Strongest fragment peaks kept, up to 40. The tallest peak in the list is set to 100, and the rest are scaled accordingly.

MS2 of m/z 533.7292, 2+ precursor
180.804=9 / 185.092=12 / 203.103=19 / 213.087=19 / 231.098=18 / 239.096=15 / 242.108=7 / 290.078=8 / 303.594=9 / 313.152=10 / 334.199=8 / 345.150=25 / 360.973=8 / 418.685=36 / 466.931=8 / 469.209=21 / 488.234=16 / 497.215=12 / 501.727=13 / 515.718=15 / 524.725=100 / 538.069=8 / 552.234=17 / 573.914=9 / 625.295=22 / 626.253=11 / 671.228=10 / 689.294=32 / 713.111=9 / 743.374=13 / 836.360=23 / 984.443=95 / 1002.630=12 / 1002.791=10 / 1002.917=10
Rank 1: ETFHEM[+15.9949]EK
Certainty: 99%
Modifications: oxidation on M6; Formula: C45H67N11O17S; Monoisotopic mass: 1065.4437 Da; Matched intensity: 59%; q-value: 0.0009; Taxon: Saccharomyces cerevisiae; Measured neutral mass: 1065.444 Da; Peptide ends: one end was not made by the enzyme
Peaks accounted for:
a2 203.103
b2-H2O 213.087
b2 231.098
y5-CH4SO++ 313.152
y5++ 345.150
y6++ 418.685
y7++ 469.209
y4-CH4SO 488.234
b4-H2O 497.215
p-CH4SO++ 501.727
p-H2O++ 524.725
y4 552.234
y5-CH4SO 625.295
b5-H2O 626.253
y5 689.294
y6 836.360

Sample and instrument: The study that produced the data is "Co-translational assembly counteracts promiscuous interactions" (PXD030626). The specimen is from Saccharomyces cerevisiae. Sample conditions: material: affinity pull-down eluate. Enzyme used for proteolysis: trypsin. Instrument for these spectra: Orbitrap Fusion Lumos. Peaks come from MaxQuant's processed lists, in which most multiply charged fragments are given as 1+.